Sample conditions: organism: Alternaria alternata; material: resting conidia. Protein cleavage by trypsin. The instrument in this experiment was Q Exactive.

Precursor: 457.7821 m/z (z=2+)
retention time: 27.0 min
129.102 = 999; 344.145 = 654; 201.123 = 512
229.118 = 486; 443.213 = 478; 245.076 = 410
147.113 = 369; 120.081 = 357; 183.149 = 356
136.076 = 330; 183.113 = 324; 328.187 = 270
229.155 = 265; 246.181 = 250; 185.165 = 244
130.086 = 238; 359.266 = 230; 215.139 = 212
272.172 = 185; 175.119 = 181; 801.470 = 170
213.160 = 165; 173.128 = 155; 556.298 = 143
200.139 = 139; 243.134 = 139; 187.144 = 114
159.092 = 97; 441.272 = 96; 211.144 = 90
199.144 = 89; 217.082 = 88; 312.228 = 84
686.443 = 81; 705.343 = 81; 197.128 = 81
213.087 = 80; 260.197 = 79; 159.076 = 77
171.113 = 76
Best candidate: IDEVVIVK
Posterior probability: 99%
Modified residues: none
Molecular formula: C42H75N9O13
Calculated monoisotopic mass: 913.5484 Da
Error: +1.3 ppm
Explained intensity: 56%
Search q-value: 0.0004
Neutral mass: 913.550 Da
Ions assigned:
129.102 = 999 [y1-H2O]; 344.145 = 654 [internal DEV]; 201.123 = 512 [a2]
229.118 = 486 [b2]; 443.213 = 478 [internal DEVV]; 245.076 = 410 [n/a]
147.113 = 369 [y1]; 120.081 = 357 [n/a]; 183.149 = 356 [n/a]
136.076 = 330 [n/a]; 183.113 = 324 [n/a]; 328.187 = 270 [internal EVV]
229.155 = 265 [y2-NH3]; 246.181 = 250 [y2]; 185.165 = 244 [n/a]
130.086 = 238 [y1-NH3]; 359.266 = 230 [y3]; 215.139 = 212 [n/a]
272.172 = 185 [n/a]; 175.119 = 181 [n/a]; 801.470 = 170 [y7]
213.160 = 165 [n/a]; 173.128 = 155 [n/a]; 556.298 = 143 [b5]
200.139 = 139 [n/a]; 243.134 = 139 [n/a]; 187.144 = 114 [n/a]
159.092 = 97 [n/a]; 441.272 = 96 [internal EVVI]; 211.144 = 90 [n/a]
199.144 = 89 [n/a]; 217.082 = 88 [n/a]; 312.228 = 84 [internal VVI]
686.443 = 81 [y6]; 705.343 = 81 [n/a]; 197.128 = 81 [n/a]
213.087 = 80 [n/a]; 260.197 = 79 [n/a]; 159.076 = 77 [n/a]
171.113 = 76 [n/a]